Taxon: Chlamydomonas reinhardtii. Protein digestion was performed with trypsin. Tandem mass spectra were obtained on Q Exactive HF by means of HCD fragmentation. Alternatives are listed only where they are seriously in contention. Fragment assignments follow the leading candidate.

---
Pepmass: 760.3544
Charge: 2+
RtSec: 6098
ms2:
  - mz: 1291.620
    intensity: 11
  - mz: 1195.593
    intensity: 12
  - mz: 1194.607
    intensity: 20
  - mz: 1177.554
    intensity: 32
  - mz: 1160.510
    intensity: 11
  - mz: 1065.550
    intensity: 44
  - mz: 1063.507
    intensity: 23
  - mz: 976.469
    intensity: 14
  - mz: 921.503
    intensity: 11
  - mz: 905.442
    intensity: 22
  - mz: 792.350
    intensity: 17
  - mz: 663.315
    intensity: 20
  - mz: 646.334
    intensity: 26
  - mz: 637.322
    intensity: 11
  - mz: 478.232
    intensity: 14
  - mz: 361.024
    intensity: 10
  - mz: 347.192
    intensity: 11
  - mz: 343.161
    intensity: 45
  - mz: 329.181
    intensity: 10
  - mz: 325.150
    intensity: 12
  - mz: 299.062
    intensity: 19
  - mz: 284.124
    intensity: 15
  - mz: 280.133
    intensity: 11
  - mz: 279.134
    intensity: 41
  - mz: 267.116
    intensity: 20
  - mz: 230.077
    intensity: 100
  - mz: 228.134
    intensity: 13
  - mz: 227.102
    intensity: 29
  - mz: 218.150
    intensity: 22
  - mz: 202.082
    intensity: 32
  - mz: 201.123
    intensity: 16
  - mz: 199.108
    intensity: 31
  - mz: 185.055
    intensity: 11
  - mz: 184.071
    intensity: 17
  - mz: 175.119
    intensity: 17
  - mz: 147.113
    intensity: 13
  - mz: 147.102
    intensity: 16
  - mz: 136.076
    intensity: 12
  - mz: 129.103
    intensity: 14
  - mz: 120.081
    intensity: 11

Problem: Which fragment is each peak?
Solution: 147.113 is y1 +K; 218.150 is y2 +A; 347.192 is y3 +E; 478.232 is y4 +M; 663.315 is y6 +NA; 792.350 is y7 +E; 905.442 is y8 +L; 976.469 is y9 +A; 1063.507 is y10 +S; 1177.554 is y11 +N; 230.077 is b2 +ND; 343.161 is b3 +I; 129.103 is y1-H2O; 201.123 is y2-NH3; 329.181 is y3-H2O; 1160.510 is y11-NH3; 325.150 is b3-H2O; 202.082 is a2; 228.134 is internal IN

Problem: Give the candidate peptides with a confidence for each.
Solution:
* NDINSALENAMEAK (0.90)

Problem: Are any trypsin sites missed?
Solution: No, none.

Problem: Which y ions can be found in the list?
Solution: y1, y2, y3, y4, y6, y7, y8, y9, y10 and y11.

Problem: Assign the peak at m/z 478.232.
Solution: The ion at m/z 478.232 is y4, corresponding to the last 4 residues (MEAK), charge 1+.